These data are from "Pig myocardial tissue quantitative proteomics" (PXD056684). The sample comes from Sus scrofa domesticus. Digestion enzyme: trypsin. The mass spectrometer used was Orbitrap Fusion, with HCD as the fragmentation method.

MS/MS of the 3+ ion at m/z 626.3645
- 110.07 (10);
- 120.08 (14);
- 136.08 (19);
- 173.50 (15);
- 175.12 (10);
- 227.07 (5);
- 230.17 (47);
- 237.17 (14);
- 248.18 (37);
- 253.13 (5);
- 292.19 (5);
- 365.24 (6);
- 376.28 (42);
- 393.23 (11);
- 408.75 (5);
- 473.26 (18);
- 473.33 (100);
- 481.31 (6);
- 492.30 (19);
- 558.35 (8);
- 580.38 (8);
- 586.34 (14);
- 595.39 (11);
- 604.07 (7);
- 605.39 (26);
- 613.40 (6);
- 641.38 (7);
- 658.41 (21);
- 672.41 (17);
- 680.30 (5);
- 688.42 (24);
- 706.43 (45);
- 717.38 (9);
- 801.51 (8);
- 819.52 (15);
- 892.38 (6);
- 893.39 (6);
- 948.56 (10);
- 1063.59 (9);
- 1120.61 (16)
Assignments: 376.28 = y1 +K[TMT6plex] | 473.33 = y2 +P | 237.17 = y2²⁺ | 658.41 = y4 +GQ | 393.23 = b1 +[TMT6plex]-Y | 492.30 = b2 +V | 605.39 = b3 +L | 706.43 = b4 +T | 819.52 = b5 +I | 948.56 = b6 +E | 1063.59 = b7 +N[Deamidated] | 1120.61 = b8 +G | 641.38 = y4-NH3 | 688.42 = b4-H2O | 801.51 = b5-H2O | 365.24 = a1 | 136.08 = immonium Y | 230.17 = cleaved tag
Assignment: [TMT6plex]-YVLTIEN[Deamidated]GVGQPK[TMT6plex] [99%]
Mods: a TMT 6/10/11-plex tag on the N-terminus, deamidation on N7 and a TMT 6/10/11-plex tag on K13
Precursor error: +0.3 ppm
Explained intensity: 66%
Bonds covered: 11 of 12
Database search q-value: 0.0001
Order not shown by the fragments: G10-Q11